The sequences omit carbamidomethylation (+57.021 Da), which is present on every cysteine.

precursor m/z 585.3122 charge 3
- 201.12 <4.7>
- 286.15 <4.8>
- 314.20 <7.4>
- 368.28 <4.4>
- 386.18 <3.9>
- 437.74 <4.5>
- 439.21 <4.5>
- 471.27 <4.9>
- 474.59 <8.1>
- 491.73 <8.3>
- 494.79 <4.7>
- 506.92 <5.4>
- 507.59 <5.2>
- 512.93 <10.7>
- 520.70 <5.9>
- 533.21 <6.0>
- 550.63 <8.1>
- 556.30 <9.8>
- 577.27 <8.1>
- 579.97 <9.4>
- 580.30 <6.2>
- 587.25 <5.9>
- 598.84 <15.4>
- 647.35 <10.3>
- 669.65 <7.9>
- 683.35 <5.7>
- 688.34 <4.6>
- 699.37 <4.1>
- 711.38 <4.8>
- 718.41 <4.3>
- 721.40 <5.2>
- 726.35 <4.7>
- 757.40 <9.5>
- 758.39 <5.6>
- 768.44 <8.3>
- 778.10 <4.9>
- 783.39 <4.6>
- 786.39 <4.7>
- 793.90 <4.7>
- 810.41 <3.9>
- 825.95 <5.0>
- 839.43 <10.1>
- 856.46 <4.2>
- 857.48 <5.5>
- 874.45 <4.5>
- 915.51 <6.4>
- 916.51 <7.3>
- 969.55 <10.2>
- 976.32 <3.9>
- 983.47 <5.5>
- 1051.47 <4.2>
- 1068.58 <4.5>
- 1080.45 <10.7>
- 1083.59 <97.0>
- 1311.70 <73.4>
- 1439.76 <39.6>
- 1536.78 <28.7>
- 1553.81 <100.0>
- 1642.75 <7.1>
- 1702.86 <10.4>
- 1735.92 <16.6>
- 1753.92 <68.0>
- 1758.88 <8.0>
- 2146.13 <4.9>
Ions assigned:
ion	m/z
y5	768.44
y6	915.51
y8	1083.59
y9^2+	598.84
y10	1311.70
y11	1439.76
y12	1553.81
y13^3+	556.30
b2	201.12
b8	839.43
y10-H2O^2+	647.35
y11-H2O^2+	711.38
y12-NH3	1536.78
p	1753.92
y6 iso1	916.51
Top candidate: SLNQDIPAFK(hib)EHLR
Reliability: 0.90
Alternative assignments: n/a
Modified residues: hydroxyisobutyrylation on K10
Elemental formula: C78H124N22O24
Precursor error: -0.6 ppm
Matched intensity: 61%
Backbone bonds with an ion: 8 of 13
Protein match: Exportin-1 (Xpo1, Q6P5F9)
Position in protein: 1003-1016

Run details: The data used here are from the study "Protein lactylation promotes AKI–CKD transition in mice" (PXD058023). The biological source of the sample is Mus musculus. The sample: material: kidney. Digest: trypsin. For these measurements the instrument was timsTOF Pro. Charge deconvolution was applied to those fragments whose charge was readable.